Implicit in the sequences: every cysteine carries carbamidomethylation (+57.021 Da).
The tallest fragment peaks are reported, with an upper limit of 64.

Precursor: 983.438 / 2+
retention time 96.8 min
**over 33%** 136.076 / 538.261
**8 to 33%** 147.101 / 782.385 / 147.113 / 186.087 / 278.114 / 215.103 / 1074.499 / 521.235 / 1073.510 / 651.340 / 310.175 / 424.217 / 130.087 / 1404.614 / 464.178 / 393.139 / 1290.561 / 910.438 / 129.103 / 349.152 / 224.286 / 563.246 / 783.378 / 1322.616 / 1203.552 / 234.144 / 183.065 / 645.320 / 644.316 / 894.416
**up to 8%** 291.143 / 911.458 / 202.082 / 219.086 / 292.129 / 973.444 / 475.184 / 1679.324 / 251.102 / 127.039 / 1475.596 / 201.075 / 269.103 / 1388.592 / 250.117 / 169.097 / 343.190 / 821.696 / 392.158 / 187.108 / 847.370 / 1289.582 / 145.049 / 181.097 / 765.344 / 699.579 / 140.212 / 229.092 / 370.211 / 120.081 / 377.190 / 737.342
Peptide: VDYNANSEYQMINNYK
Certainty: secure
Formula: C85H124N22O30S; Explained intensity: 59%; Bond coverage: 11 of 15; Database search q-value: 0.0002; Protein: Microtubule-associated protein EB1 (CHLRE_17g741200v5, Q84TR5); Protein positions: 62-77; Observed mass: 1964.861 Da
Peak assignments:
136.076,Y immonium
538.261,y4
782.385,y6
147.113,y1
186.087,internal-NA
278.114,internal-YN
215.103,b2
521.235,y4-NH3
1073.510,y8
651.340,y5
310.175,y2
424.217,y3
130.087,y1-NH3
464.178,internal-DYNA
393.139,internal-DYN
910.438,y7
129.103,y1-H2O
349.152,internal-YNA
563.246,b5
202.082,internal-NS
292.129,internal-YQ
475.184,b4-NH3
250.117,internal-YN-CO
392.158,internal-NNY
187.108,a2
1289.582,y10
229.092,internal-NN

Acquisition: organism=Chlamydomonas reinhardtii. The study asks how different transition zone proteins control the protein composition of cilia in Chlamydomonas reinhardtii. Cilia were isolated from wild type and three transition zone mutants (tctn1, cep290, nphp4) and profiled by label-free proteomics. Recorded for this sample: strain: 21gr (CC-1690, mt+); genotype: wild type; material: cilia. Digest: trypsin. Note that the data were acquired on Q Exactive HF with HCD fragmentation.